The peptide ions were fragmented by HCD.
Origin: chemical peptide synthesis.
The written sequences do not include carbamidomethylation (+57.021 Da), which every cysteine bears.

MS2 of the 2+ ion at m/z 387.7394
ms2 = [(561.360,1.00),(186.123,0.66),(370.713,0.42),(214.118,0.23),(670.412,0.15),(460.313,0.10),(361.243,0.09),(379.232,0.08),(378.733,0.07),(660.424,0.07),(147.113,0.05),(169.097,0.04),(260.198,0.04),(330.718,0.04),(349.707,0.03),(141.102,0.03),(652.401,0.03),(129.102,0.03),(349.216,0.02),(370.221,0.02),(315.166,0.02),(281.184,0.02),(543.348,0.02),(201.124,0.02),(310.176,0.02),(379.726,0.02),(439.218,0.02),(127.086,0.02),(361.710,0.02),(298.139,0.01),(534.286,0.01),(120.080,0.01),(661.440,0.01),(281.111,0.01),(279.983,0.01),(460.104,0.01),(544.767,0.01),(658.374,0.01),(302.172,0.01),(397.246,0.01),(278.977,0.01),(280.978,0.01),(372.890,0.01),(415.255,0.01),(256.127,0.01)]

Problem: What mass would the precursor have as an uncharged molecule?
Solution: In daltons, 773.464, from (m/z − 1.00728) × 2.

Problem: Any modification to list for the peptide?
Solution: Modifications to report: none.

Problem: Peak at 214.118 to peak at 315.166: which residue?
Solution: Gap of 101.048 observed, consistent with residue mass 101.048 for threonine (T).

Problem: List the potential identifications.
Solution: NVTVTLK [almost certain]

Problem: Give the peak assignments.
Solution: {"y5+": 561.360, "a2+": 186.123, "b2+": 214.118, "y4+": 460.313, "y3+": 361.243, "precursor-H2O++": 378.733, "y6+": 660.424, "y1+": 147.113, "y2+": 260.198, "y6++": 330.718, "y1-H2O+": 129.102, "b3+": 315.166, "y5++": 281.184, "y5-H2O+": 543.348, "internal VT": 201.124, "b3-NH3+": 298.139, "internal TVT": 302.172, "internal TVTL": 415.255}